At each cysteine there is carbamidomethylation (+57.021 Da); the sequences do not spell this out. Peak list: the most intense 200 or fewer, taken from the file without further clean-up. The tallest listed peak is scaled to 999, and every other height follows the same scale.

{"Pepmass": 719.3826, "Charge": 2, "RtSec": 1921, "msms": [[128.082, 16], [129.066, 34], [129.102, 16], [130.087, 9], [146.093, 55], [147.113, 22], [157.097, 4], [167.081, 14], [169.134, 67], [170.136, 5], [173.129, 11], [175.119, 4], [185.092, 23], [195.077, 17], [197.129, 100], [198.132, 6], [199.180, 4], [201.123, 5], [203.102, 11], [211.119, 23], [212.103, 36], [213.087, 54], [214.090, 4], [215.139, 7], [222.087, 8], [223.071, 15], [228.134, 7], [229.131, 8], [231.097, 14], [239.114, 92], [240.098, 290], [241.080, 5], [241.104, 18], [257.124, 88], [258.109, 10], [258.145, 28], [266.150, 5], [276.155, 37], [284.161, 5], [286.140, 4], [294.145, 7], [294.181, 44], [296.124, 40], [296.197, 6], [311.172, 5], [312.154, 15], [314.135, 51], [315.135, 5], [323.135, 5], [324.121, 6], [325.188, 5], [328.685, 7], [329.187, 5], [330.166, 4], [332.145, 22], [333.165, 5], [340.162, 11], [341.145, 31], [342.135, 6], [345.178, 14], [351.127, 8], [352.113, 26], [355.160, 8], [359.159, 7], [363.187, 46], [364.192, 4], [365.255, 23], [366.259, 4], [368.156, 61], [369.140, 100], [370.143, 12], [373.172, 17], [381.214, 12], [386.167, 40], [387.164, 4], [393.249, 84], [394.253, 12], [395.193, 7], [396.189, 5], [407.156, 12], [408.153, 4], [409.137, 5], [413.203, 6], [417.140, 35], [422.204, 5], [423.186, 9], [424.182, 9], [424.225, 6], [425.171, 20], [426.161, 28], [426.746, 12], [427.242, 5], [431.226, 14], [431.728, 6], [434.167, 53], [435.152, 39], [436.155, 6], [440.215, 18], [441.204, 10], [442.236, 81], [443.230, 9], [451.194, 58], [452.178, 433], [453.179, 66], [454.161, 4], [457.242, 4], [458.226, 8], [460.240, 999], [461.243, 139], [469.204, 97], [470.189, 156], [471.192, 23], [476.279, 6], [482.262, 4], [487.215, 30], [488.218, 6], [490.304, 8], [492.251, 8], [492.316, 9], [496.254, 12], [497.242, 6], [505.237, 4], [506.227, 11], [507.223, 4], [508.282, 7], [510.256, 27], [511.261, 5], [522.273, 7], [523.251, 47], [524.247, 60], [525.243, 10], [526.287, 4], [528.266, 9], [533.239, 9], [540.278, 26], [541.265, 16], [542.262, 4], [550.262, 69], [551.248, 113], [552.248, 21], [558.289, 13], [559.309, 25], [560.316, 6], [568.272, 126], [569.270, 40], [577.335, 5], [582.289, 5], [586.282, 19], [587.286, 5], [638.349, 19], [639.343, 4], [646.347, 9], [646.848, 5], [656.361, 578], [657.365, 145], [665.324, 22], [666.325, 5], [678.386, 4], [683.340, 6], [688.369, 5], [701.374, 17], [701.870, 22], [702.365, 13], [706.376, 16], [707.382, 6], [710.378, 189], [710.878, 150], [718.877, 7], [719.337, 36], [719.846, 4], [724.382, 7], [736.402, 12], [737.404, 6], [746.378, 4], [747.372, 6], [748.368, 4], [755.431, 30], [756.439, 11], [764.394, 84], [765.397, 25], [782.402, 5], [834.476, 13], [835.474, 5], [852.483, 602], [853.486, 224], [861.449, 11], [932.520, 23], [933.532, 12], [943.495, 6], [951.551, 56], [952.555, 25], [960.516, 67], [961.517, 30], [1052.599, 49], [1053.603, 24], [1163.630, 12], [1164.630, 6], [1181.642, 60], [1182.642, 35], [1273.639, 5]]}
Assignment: QQETVPVPVPSEK, probability 0.99
Modified residues: none
Monoisotopic mass: 1436.7511 Da
Precursor error: -0.3 ppm
Share of listed intensity explained: 74%
Cleavages seen: 11 of 12
Annotated peaks:
mz,ion
460.240,y4+
852.483,y8+
656.361,y6+
240.098,b2-NH3+
853.486,y8+ 13C
710.378,parent-H2O++
470.189,b4-NH3+
710.878,parent-H2O++ 13C
657.365,y6+ 13C
461.243,y4+ 13C
568.272,b5-H2O+
369.140,b3-NH3+
197.129,int. VP
469.204,b4-H2O+
239.114,b2-H2O+
257.124,b2+
764.394,b7-H2O+
393.249,int. VPVP
960.516,b9-H2O+
169.134,int. VP-CO
368.156,b3-H2O+
1181.642,y11+
951.551,y9+
213.087,int. ET-H2O
314.135,int. PSE
1052.599,y10+
363.187,y3+
294.181,int. PVP
386.167,b3+
296.124,int. PSE-H2O
569.270,b5-H2O+ 13C
276.155,y2+
1182.642,y11+ 13C
341.145,int. QET-H2O
755.431,y7+
961.517,b9-H2O+ 13C
487.215,b4+
258.145,y2-H2O+
510.256,int. PVPSE
559.309,y5+
765.397,b7-H2O+ 13C
952.555,y9+ 13C
1053.603,y10+ 13C
185.092,int. PS
471.192,b4-NH3+ 13C
147.113,y1+
665.324,b6-H2O+
638.349,y6-H2O+
586.282,b5+
241.104,b2-NH3+ 13C
129.102,y1-H2O+
312.154,int. ETV-H2O
231.097,int. ET
345.178,y3-H2O+
167.081,int. PS-H2O
558.289,a5+
834.476,y8-H2O+
426.746,y8++
394.253,int. VPVP 13C
1163.630,y11-H2O+
370.143,b3-NH3+ 13C
381.214,int. PVPS
173.129,int. TV-CO
203.102,int. ET-CO
861.449,b8-H2O+
756.439,y7+ 13C
258.109,int. QE
130.087,y1-NH3+
646.347,y12-H2O++
490.304,int. PVPVP
229.131,a2+
458.226,int. QETV
359.159,int. QET
328.685,y6++
683.340,b6+
296.197,int. VPV
1164.630,y11-H2O+ 13C
560.316,y5+ 13C
476.279,y9++
413.203,int. VPSE
198.132,int. VP 13C
488.218,b4+ 13C
782.402,b7+
266.150,int. VPS-H2O
577.335,int. PVPVPS
284.161,int. VPS
315.135,int. PSE 13C
666.325,b6-H2O+ 13C
201.123,int. TV
1273.639,b12-H2O+
646.848,y12-H2O++ 13C
329.187,y6++ 13C
835.474,y8-H2O+ 13C
587.286,b5+ 13C
511.261,int. PVPSE 13C
170.136,int. VP-CO 13C
157.097,int. PS-CO
364.192,y3+ 13C
330.166,int. ETV
214.090,int. ET-H2O 13C

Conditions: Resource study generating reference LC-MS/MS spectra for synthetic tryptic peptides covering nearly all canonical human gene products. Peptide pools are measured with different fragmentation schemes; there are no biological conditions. Conditions of this sample: run type: standard. Precursor fragmentation: HCD. These are synthetic peptides, not a digest.